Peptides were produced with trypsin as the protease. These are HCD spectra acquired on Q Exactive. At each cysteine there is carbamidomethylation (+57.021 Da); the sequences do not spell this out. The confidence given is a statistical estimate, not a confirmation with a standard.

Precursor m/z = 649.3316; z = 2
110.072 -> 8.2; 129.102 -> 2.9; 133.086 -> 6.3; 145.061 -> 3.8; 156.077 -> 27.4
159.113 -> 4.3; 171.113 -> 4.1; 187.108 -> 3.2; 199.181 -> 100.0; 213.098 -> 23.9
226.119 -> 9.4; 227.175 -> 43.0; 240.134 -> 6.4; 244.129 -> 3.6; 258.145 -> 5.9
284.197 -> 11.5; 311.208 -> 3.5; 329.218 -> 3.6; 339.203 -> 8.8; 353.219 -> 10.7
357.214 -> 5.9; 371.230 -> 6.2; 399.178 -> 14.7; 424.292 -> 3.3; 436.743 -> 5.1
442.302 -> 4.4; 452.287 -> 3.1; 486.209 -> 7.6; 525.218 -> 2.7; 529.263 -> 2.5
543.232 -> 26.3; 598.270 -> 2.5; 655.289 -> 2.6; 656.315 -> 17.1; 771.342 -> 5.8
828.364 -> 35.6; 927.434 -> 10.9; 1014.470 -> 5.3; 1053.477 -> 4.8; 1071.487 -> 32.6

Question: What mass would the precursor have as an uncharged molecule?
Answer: With 1.00728 as the proton mass, (m/z − 1.00728) × 2 = 1296.649 Da.

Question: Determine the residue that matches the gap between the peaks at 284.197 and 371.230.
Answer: The difference is 87.033, which corresponds to serine (S), residue mass 87.032.

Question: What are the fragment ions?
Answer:
| m/z | ion |
|---|---|
| 156.077 | y1+ +H |
| 213.098 | y2+ +G |
| 399.178 | y3+ +W |
| 486.209 | y4+ +S |
| 543.232 | y5+ +G |
| 656.315 | y6+ +I |
| 771.342 | y7+ +D |
| 828.364 | y8+ +G |
| 927.434 | y9+ +V |
| 1014.470 | y10+ +S |
| 1071.487 | y11+ +G |
| 227.175 | b2+ +LL |
| 284.197 | b3+ +G |
| 371.230 | b4+ +S |
| 525.218 | y5-H2O+ |
| 1053.477 | y11-H2O+ |
| 353.219 | b4-H2O+ |
| 452.287 | b5-H2O+ |
| 199.181 | a2+ |
| 145.061 | GS internal |
| 159.113 | SV-CO internal |
| 171.113 | LG internal |
| 187.108 | SV internal |
| 226.119 | GSV-H2O internal |
| 240.134 | LGS-H2O internal |
| 244.129 | GSV internal |
| 258.145 | LGS internal |
| 357.214 | LGSV internal |
| 110.072 | imm(H) |

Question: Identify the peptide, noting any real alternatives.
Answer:
1) LLGSVGDIGSWGH (secure, 99%)

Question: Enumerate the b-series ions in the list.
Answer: b2, b3 and b4.

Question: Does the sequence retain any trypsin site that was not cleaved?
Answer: Zero.

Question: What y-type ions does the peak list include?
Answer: y1, y2, y3, y4, y5, y6, y7, y8, y9, y10 and y11.